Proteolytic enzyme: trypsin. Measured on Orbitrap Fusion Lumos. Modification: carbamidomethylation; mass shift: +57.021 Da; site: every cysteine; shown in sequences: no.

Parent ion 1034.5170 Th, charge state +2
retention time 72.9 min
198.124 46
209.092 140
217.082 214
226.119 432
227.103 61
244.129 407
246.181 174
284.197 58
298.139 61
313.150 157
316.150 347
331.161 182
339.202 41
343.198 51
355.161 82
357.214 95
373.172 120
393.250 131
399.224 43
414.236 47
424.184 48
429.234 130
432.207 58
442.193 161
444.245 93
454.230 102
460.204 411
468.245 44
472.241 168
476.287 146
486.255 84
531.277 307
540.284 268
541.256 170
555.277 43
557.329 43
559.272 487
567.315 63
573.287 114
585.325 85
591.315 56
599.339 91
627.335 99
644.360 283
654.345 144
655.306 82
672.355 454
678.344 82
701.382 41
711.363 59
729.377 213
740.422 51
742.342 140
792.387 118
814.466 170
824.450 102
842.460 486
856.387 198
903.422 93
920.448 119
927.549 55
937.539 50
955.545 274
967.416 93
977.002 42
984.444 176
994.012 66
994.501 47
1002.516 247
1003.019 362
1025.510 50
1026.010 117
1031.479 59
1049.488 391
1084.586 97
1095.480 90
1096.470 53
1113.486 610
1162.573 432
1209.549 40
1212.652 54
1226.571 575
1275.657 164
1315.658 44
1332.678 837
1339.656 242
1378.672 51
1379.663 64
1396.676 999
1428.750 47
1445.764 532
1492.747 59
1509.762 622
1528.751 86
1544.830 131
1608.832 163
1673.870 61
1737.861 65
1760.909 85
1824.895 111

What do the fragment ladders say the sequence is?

The neutral mass calculated from the precursor m/z 1034.5170 and charge 2+ is 2067.019 Da.

y-ion ladder, read starting at the C-terminus, from H2O plus a proton (19.018):
y2 246.181: +227.163 = a gap that may be K + V (this step gives no order)
y3 393.250: +147.069 = F
y4 540.284: +147.034 = M(+15.99)
y5 655.306: +115.022 = D
y6 742.342: +87.036 = S
y7 856.387: +114.045 = N
y8 984.444: +128.057 = Q
y9 1113.486: +129.042 = E
y10 1226.571: +113.085 = L/I
y11 1339.656: +113.085 = L/I
y12 1396.676: +57.020 = G
y13 1509.762: +113.086 = L/I
y14 1608.832: +99.070 = V
y15 1737.861: +129.029 = E
y16 1824.895: +87.034 = S
The last y ion falls 243.13 short of MH+, which corresponds to a gap that may be D + K, or R + S (this step gives no order)

b series, read from the N-terminus, starting from a proton (1.007):
b2 244.129: +243.122 = a gap that may be D + K, or R + S (this step gives no order)
b3 331.161: +87.032 = S
b4 460.204: +129.043 = E
b5 559.272: +99.068 = V
b6 672.355: +113.083 = L/I
b7 729.377: +57.022 = G
b8 842.460: +113.083 = L/I
b9 955.545: +113.085 = L/I
b10 1084.586: +129.041 = E
b11 1212.652: +128.066 = Q
b 1528.751: +316.099 = a stretch that the mass alone does not identify

The steps fix <243.122>SEVLGLLEQNSDM[Oxidation]F<227.163>, where a mass stands for residues that they leave open. Each L may be isoleucine.

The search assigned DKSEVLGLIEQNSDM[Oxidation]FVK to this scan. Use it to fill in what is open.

- DK: calculated 243.122, observed 243.122
- VK: calculated 227.163, observed 227.163
Total: 2067.019 Da calculated, 2067.019 Da from the precursor.

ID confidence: almost certain
Peaks accounted for: 1396.676 (y(12)+), 1332.678 (y(12)-CH4SO+), 1509.762 (y(13)+), 1113.486 (y(9)+), 1226.571 (y(10)+), 1445.764 (y(13)-CH4SO+), 559.272 (b(5)+), 842.460 (b(8)+), 672.355 (b(6)+), 226.119 (b(2)-H2O+), 1162.573 (y(10)-CH4SO+), 460.204 (b(4)+), 244.129 (b(2)+), 1049.488 (y(9)-CH4SO+), 1003.019 (p-CH4SO++ 13C), 316.150 (internal SEV), 531.277 (a(5)+), 644.360 (a(6)+), 955.545 (b(9)+), 540.284 (y(4)+), 1002.516 (p-CH4SO++), 1339.656 (y(11)+), 217.082 (internal SE), 729.377 (b(7)+), 856.387 (y(7)+), 331.161 (b(3)+), 984.444 (y(8)+), 246.181 (y(2)+), 814.466 (a(8)+), 541.256 (b(5)-H2O+), 1275.657 (y(11)-CH4SO+), 1608.832 (y(14)+), 442.193 (b(4)-H2O+), 313.150 (b(3)-H2O+), 476.287 (y(4)-CH4SO+), 654.345 (b(6)-H2O+), 742.342 (y(6)+), 1544.830 (y(14)-CH4SO+), 393.250 (y(3)+), 429.234 (internal SEVL), 920.448 (y(8)-CH4SO+), 792.387 (y(7)-CH4SO+), 1026.010 (p-NH3++), 1824.895 (y(16)+), 824.450 (b(8)-H2O+), 1084.586 (b(10)+), 967.416 (y(8)-NH3+), 444.245 (internal KSEV), 903.422 (b(16)-NH3++), 1095.480 (y(9)-H2O+), 1528.751 (b(14)+), 1760.909 (y(16)-CH4SO+), 655.306 (y(5)+), 678.344 (y(6)-CH4SO+), 1737.861 (y(15)+), 1673.870 (y(15)-CH4SO+), 298.139 (internal SEV-H2O), 227.103 (b(2)-NH3+), 1492.747 (y(13)-NH3+), 711.363 (b(7)-H2O+), 432.207 (a(4)+), 284.197 (internal LGL), 591.315 (y(5)-CH4SO+), 927.549 (a(9)+), 1212.652 (b(11)+), 1096.470 (y(9)-NH3+), 1378.672 (y(12)-H2O+), 937.539 (b(9)-H2O+), 1025.510 (p-H2O++), 399.224 (internal EVLG), 977.002 (y(17)++), 701.382 (a(7)+), 1209.549 (y(10)-NH3+)